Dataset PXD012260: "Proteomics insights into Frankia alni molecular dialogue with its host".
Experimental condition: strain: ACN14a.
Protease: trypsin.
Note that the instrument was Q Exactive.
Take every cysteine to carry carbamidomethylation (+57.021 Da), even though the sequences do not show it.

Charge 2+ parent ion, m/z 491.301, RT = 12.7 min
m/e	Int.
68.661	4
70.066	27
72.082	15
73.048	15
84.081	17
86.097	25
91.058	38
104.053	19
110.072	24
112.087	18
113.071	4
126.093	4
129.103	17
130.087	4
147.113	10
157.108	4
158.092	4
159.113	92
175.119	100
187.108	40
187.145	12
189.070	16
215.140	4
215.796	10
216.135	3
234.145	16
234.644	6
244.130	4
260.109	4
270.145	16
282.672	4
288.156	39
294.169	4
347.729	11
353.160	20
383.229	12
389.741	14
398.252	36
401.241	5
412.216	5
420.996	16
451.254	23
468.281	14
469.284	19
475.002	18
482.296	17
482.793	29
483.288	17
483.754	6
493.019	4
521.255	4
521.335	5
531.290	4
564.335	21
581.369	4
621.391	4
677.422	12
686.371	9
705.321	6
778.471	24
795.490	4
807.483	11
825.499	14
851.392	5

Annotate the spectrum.
V immonium: 72.082
L/I immonium: 86.097
H immonium: 110.072
R-NH3 immonium: 112.087
y1-H2O+: 157.108
y1-NH3+: 158.092
a2+: 159.113
y1+: 175.119
b2+: 187.108
int TL-CO: 187.145
int TL: 215.140
b3-H2O+: 270.145
y4-NH3++: 282.672
b3+: 288.156
int HR: 294.169
y5++: 347.729
b4-H2O+: 383.229
y6-NH3++: 389.741
y6++: 398.252
b4+: 401.241
y3-NH3+: 451.254
y3+: 468.281
p-H2O++: 482.296
p-NH3++: 482.793
y4-NH3+: 564.335
y4+: 581.369
y5-NH3+: 677.422
y6-NH3+: 778.471
y6+: 795.490
b7+: 807.483

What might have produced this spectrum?
SVTLIHRR [secure, 99%]

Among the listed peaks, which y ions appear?
y1, y3, y4, y5 and y6.

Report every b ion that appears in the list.
b2, b3, b4 and b7.

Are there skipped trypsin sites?
The count is 1, after R7.